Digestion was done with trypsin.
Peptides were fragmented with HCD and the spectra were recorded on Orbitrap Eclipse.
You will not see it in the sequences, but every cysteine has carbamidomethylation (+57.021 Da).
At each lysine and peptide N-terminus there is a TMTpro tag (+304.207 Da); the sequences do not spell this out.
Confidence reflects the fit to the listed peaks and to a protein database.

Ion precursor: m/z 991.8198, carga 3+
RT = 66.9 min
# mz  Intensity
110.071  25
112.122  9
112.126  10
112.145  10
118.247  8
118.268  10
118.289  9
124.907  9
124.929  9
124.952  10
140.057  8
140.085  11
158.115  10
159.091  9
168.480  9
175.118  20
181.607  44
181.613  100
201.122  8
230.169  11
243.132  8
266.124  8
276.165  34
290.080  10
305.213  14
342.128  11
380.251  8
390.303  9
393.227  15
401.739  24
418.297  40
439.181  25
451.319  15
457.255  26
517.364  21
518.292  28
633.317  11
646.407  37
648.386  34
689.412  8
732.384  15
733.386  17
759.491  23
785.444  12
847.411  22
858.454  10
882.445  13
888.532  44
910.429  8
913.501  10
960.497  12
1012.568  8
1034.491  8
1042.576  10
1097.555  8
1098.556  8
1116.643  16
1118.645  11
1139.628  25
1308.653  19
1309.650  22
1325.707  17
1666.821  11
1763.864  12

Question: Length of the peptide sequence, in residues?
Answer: Length: 22 residues.

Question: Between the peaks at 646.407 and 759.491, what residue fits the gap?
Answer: They sit 113.084 apart, and that matches leucine or isoleucine (L/I) (residue mass 113.084).

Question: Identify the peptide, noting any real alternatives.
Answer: LVELEVECMEEPNHLDVDLETR
Confidence: 99%

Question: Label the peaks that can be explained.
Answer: immonium H at 110.071, y1 at 175.118, y2 at 276.165, cleaved tag at 305.213, a1 at 390.303, b1 at 418.297, b2 at 517.364, y4 at 518.292, y5 at 633.317, b3 at 646.407, y6 at 732.384, b4 at 759.491, y7 at 847.411, b5 at 888.532, y8 at 960.497, y9 at 1097.555, y9 iso1 at 1098.556, b7 at 1116.643, y11 at 1308.653, y11 iso1 at 1309.650
Likely interfering peptide: LTEHQVAEPPEDWPALIWQQQR (3+), giving b3 at 648.386, b4 at 785.444, y6 at 858.454, b5 at 913.501, b6 at 1012.568, y8 at 1042.576, y9 at 1139.628, y10 at 1325.707, y13 at 1666.821